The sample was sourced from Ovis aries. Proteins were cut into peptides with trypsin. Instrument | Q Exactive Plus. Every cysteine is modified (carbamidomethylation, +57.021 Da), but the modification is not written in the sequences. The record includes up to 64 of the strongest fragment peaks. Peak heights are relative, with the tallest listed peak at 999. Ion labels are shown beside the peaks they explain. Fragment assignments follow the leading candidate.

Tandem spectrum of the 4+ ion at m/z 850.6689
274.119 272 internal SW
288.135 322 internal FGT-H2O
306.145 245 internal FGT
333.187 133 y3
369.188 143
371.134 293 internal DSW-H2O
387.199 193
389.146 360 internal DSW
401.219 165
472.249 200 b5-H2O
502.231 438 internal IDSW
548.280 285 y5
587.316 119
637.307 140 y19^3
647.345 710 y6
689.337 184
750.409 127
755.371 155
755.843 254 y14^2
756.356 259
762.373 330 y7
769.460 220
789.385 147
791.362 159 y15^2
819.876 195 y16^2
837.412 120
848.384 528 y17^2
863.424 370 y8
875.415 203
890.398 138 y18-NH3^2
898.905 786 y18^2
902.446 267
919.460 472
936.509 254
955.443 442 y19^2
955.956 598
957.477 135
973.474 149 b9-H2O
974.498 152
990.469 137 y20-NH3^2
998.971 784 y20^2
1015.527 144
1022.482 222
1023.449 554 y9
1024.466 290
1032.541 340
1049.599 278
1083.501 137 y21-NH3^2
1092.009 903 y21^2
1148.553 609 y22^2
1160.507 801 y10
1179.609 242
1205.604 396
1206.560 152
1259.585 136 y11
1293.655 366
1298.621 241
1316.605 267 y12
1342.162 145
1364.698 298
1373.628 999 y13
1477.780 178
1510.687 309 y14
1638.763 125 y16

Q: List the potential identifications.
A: ALFGTIDSWLIWSLTGGAHGGVHCTDVTNASR [confident]

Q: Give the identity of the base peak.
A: The peak at m/z 1373.628 comes from y13, that is, the last 13 residues (GGVHCTDVTNASR), charge 1+.

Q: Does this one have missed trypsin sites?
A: Missed cleavages: none.